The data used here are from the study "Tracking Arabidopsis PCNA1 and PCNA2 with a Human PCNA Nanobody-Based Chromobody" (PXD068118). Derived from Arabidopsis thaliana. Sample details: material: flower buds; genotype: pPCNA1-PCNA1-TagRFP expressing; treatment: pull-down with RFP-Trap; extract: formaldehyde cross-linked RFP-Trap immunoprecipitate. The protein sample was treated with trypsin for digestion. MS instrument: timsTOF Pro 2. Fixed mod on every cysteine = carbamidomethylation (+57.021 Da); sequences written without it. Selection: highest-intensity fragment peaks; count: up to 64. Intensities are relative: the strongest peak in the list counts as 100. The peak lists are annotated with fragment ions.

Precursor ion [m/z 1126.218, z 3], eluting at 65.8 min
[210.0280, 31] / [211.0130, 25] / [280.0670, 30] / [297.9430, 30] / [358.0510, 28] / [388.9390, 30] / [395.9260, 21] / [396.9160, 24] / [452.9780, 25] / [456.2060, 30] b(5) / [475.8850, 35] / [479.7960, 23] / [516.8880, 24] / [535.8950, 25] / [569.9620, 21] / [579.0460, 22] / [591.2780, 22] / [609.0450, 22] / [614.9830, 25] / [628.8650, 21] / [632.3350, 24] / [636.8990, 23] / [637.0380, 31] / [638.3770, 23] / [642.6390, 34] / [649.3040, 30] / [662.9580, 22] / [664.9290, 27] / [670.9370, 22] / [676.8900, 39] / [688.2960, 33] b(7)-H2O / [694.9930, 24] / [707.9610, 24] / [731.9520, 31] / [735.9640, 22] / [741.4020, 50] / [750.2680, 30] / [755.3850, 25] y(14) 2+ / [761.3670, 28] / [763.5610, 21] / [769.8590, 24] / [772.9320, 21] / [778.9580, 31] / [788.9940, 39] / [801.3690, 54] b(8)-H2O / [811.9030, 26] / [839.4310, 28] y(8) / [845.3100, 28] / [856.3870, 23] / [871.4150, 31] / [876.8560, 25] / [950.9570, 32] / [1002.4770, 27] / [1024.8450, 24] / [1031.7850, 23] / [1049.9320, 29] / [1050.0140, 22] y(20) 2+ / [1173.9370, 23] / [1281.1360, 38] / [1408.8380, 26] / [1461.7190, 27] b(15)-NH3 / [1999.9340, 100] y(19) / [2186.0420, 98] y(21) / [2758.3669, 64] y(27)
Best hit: Q[Ammonia-loss]SSGLYSLSSVVSVTSSSQPVTCNVAHPATNTK [0.35]